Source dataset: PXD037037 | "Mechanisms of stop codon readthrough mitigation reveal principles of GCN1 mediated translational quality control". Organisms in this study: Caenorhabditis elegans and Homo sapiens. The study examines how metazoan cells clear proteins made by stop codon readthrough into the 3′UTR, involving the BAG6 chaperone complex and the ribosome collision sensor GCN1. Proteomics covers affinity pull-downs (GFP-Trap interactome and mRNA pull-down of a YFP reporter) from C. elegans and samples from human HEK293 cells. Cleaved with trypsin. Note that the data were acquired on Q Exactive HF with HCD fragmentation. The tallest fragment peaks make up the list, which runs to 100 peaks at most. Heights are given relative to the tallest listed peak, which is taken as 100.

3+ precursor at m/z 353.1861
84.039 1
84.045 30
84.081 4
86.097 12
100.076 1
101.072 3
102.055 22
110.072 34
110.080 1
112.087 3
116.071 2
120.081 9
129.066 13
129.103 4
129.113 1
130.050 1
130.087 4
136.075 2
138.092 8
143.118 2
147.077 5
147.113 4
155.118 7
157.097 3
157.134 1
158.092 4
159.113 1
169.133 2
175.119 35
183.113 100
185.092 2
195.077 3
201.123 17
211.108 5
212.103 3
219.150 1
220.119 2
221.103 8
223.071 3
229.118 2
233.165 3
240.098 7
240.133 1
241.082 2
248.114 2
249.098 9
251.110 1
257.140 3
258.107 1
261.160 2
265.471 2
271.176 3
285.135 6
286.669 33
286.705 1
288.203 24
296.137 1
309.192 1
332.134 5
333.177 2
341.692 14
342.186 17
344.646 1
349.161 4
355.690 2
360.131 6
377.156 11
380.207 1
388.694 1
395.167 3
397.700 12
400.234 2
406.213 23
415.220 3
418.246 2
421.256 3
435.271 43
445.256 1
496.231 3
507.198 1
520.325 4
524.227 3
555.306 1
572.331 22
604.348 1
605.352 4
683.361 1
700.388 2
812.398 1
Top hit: EVEQHFLR
Chance of being right: 0.99
Other contenders: -
Formula: C47H72N14O14
Theoretical neutral mass: 1056.5352 Da
Precursor mass error: +1.2 ppm
Explained intensity: 58%
Protein: SCP domain-containing protein (CELE_Y43F8C.5, Q9XWP2)
Stretches of unproven order: E1-V2
Annotated peaks: 175.12 = y1 | 288.20 = y2 | 435.27 = y3 | 572.33 = y4 | 286.67 = y4++ | 700.39 = y5 | 415.22 = y6++ | 229.12 = b2 | 158.09 = y1-NH3 | 271.18 = y2-NH3 | 418.25 = y3-NH3 | 555.31 = y4-NH3 | 683.36 = y5-NH3 | 342.19 = y5-NH3++ | 812.40 = y6-NH3 | 406.21 = y6-H2O++ | 211.11 = b2-H2O | 102.06 = a1 | 201.12 = a2 | 233.17 = internal FL-CO | 240.10 = internal EQ-H2O | 257.14 = internal HF-CO | 258.11 = internal EQ | 261.16 = internal FL | 285.14 = internal HF | 377.16 = internal EQH-H2O | 395.17 = internal EQH | 84.05 = immonium E-H2O | 86.10 = immonium L/I | 101.07 = immonium Q | 110.07 = immonium H | 112.09 = immonium R-NH3 | 120.08 = immonium F | 129.11 = immonium R